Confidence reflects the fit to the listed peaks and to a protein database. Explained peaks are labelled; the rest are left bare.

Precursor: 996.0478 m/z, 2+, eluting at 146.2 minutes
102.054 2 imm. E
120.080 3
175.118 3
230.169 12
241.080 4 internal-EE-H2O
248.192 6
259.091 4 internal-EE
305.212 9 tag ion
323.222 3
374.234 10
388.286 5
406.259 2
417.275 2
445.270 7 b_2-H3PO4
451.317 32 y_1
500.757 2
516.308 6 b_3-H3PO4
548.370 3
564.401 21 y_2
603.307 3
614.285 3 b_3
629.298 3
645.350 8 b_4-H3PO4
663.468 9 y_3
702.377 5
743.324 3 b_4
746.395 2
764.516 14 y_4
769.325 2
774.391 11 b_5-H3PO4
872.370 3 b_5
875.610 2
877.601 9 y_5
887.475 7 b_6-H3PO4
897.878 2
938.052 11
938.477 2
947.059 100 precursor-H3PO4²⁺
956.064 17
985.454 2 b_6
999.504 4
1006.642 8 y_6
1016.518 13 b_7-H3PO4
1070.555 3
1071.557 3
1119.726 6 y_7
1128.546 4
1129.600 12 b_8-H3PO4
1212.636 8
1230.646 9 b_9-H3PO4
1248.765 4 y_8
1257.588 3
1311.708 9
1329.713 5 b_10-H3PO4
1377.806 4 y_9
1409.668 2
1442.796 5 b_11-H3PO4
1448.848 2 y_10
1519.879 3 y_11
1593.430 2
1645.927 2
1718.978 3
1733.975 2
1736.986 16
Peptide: [TMTpro]-S[Phospho]AAEELELTVLK[TMTpro] (near certain)
PTMs: a TMTpro tag on the N-terminus, phosphorylation on S1 and a TMTpro tag on K12; Elemental formula: C73[13C]14H150N15[15N]4O30P; Theoretical neutral mass: 1990.0885 Da; Error: -3.7 ppm; Matched intensity: 67%; Bond coverage: 11 of 11; Neutral mass: 1990.081 Da

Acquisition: Sample details: fraction: 6. Digest: trypsin. MS2 fragmentation method: HCD.